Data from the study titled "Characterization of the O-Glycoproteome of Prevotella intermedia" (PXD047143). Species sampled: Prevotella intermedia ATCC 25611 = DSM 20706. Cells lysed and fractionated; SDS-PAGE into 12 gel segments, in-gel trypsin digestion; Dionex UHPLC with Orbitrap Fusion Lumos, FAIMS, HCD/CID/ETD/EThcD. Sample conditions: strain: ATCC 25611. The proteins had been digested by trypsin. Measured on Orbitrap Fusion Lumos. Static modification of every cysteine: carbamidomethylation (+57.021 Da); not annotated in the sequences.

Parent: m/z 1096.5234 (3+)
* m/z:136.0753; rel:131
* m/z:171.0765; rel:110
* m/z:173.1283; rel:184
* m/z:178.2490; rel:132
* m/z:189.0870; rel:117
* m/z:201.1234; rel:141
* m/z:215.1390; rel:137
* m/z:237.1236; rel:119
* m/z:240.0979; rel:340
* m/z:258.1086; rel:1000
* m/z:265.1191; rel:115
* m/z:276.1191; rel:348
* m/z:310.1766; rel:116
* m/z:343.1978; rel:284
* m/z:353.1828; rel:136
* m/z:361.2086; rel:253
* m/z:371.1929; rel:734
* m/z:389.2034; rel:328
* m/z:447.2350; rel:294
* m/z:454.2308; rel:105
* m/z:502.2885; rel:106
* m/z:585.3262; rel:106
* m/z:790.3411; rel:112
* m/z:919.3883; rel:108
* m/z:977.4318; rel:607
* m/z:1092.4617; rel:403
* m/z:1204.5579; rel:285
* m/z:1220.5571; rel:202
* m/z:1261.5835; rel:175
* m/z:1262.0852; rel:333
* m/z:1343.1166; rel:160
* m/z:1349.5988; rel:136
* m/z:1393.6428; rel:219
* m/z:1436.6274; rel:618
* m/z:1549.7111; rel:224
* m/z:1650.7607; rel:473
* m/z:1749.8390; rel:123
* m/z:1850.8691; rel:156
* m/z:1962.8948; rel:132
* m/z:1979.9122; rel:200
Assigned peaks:
* 310.1766 = y2
* 447.2350 = y3
* 977.4318 = y8
* 1092.4617 = y9
* 1220.5571 = y10
* 1349.5988 = y11
* 1436.6274 = y12
* 1549.7111 = y13
* 1650.7607 = y14
* 1749.8390 = y15
* 1850.8691 = y16
* 1979.9122 = y17
* 1204.5579 = y22^2
* 1261.5835 = y23^2
* 1343.1166 = y24^2
* 1393.6428 = y25^2
* 189.0870 = b2
* 276.1191 = b3
* 389.2034 = b4
* 502.2885 = b5
* 1962.8948 = y17-17
* 171.0765 = b2-18
* 258.1086 = b3-18
* 371.1929 = b4-18
* 585.3262 = b6-18
* 361.2086 = a4
* 173.1283 = internal-SI-28
* 201.1234 = internal-SI
* 215.1390 = internal-IT
* 237.1236 = internal-TY-28
* 265.1191 = internal-TY
* 136.0753 = imm(Y)
* 1262.0852 = y23^2 isotope
Likeliest peptide: TSSIITYNSGNAVETVTISEKDGQETDHYK
ID confidence: very strong
PTMs: none; Formula: C139H219N37O55; Theoretical neutral mass: 3286.5477 Da; Matched intensity: 88%; Bond coverage: 19 of 29; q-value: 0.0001; Measured neutral mass: 3286.548 Da; Order not fixed by the main ion series: T1-S2, S9-V13, G23-D27, Y29-K30